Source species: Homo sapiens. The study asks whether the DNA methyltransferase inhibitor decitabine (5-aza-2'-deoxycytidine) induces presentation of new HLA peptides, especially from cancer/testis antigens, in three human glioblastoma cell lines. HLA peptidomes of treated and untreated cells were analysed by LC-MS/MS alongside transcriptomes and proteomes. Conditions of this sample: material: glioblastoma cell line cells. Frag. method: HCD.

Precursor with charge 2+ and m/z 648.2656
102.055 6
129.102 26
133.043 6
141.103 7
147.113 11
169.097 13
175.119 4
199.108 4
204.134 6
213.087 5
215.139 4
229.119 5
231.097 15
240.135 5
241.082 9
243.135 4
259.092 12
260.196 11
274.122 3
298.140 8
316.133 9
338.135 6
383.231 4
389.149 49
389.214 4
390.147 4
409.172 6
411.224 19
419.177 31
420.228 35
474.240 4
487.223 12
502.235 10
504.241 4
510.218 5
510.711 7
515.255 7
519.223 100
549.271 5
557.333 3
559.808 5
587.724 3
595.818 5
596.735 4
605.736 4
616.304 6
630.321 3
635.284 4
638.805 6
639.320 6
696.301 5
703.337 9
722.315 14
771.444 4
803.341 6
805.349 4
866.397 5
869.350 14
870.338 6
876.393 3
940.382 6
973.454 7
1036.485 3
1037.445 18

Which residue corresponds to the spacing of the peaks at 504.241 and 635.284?
The interval measures 131.043 and matches methionine (M), residue mass 131.040.

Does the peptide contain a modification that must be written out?
Yes. Reportable: oxidation on M5.

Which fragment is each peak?
y1 147.113
y2 204.134
y4 389.214
y5 504.241
y6 635.284
y7 722.315
y8 869.350
y9 940.382
y10 1037.445
y10 2+ 519.223
b2 259.092
y1-H2O 129.102
y8-CH4SO 805.349
y9-CH4SO 876.393
y10-CH4SO 2+ 487.223
y10-H2O 2+ 510.218
y10-NH3 2+ 510.711
b2-H2O 241.082
b3-H2O 338.135
b4-H2O 409.172
a1 102.055
a2 231.097
PA-CO internal 141.103
PA internal 169.097
EPA internal 298.140
PAM[+15.9949] internal 316.133

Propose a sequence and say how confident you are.
EEPAM[+15.9949]SMDANGK (prob. 99%)

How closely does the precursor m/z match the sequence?
m/z (calc) = 648.2658; error = -0.2 ppm.